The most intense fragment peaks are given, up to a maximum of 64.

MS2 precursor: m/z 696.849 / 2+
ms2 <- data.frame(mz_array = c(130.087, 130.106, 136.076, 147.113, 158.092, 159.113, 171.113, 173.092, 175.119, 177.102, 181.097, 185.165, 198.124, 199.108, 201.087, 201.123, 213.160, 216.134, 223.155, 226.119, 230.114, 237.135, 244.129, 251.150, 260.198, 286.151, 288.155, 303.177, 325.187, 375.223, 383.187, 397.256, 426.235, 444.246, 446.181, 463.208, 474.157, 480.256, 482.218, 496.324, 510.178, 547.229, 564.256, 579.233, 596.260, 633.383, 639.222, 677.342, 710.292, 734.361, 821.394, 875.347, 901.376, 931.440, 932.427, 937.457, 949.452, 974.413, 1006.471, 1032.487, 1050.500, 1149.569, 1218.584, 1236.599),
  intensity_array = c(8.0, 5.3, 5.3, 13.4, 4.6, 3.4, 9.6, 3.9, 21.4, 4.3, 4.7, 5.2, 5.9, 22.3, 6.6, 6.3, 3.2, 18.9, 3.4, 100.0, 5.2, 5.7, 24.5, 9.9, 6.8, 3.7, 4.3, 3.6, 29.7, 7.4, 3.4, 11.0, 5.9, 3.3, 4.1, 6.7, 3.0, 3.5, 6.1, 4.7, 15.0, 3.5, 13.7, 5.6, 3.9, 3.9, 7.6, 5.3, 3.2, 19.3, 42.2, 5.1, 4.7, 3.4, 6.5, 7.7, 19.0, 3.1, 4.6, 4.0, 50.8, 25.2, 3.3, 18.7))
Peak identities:
ion	m/z
y(1)	175.119
y(2)	303.177
y(3)	463.208
y(4)	564.256
y(5)	677.342
y(6)	734.361
y(7)	821.394
y(8)	949.452
y(9)	1050.500
y(10)	1149.569
y(11)	1236.599
b(2)	244.129
b(4)	444.246
b(11)	1218.584
y(1)-NH3	158.092
y(2)-NH3	286.151
y(3)-NH3	446.181
y(4)-NH3	547.229
y(8)-H2O	931.440
y(8)-NH3	932.427
y(9)-H2O	1032.487
b(2)-H2O	226.119
b(3)-H2O	325.187
b(4)-H2O	426.235
a(2)	216.134
internal-GL	171.113
internal-VT	201.123
internal-TQ	230.114
internal-SVT	288.155
Proposed sequence: [Carbamidomethyl]-VSVTQSGLTC[Carbamidomethyl]QR (prob. 0.85)
Modified residues: carbamidomethylation on the N-terminus and carbamidomethylation on C10; Formula: C55H97N19O21S; Calculated mass: 1391.6827 Da; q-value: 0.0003; Protein match: Plasminogen (PLG, A0A9L0SQ87); Residues: 354-365; Species: Equus caballus; Order not fixed by the main ion series: none

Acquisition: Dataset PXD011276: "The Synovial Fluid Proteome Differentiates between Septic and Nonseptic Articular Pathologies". The sample material stems from Equus caballus. The proteins were cleaved with trypsin. Data acquired on Q Exactive.